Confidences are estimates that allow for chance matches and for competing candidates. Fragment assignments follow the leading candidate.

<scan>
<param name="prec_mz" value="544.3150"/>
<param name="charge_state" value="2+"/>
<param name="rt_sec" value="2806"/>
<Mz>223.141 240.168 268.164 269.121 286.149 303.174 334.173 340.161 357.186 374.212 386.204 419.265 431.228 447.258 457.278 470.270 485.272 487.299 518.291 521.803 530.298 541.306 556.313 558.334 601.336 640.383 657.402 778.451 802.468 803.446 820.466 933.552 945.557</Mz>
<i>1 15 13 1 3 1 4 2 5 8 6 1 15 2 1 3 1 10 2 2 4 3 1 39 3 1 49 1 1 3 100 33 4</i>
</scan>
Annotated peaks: y4 487.299, y5 +A 558.334, b5 530.298, b6 +A 601.336, y4-NH3 470.270, y5-NH3 541.306
Candidates, best first:
- (+57.02)-SGLSKAPSRK	0.35
Measured neutral mass: 1086.615 Da

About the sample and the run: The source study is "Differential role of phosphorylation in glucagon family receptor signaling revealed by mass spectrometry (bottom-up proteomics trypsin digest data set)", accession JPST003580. Source organism: Homo sapiens. Conditions of this sample: strain: FreeStyle 293-F; material: cells; treatment: biotinylated GCGR agonist; dose: 1 µM; time: 10 min. The protease here was trypsin.